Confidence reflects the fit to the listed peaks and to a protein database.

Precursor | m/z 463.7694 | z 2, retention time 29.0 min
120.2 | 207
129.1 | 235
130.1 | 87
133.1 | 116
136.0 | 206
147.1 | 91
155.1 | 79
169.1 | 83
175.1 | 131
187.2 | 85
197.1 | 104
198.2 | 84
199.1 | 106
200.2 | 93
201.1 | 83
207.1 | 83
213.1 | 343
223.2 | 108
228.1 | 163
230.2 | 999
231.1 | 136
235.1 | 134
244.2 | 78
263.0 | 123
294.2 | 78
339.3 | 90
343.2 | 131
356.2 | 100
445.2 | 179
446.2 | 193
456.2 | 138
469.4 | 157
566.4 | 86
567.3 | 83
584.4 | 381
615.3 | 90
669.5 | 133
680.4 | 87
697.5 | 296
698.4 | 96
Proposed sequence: KLNLDIPN (secure)
Mods: none
Elemental formula: C41H71N11O13
Monoisotopic mass: 925.5233 Da
Explained intensity: 48%
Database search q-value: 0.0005
Protein match: Protein-export membrane protein SecG (secG, P57460)
Protein positions: 102-109
Precursor neutral mass: 925.524 Da
Order not fixed by the main ion series: K1-N3
Explained peaks: y1 at 133.1, y2-NH3 at 213.1, y2 at 230.2, b3-NH3 at 339.3, y3 at 343.2, b3 at 356.2, b4 at 469.4, b5-H2O at 566.4, b5 at 584.4, a6 at 669.5, b6-NH3 at 680.4, b6 at 697.5, b6 M+1 at 698.4

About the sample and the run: The sample was taken from Buchnera aphidicola str. APS (Acyrthosiphon pisum). Conditions of this sample: strain: APS (symbiont of Acyrthosiphon pisum); material: Buchnera cells isolated from pea aphids; host: Acyrthosiphon pisum line LSR1, 4th instar. The proteins had been digested by trypsin. Mass spectrometer: Orbitrap Fusion. Expect fragment mass errors of up to 0.5 m/z.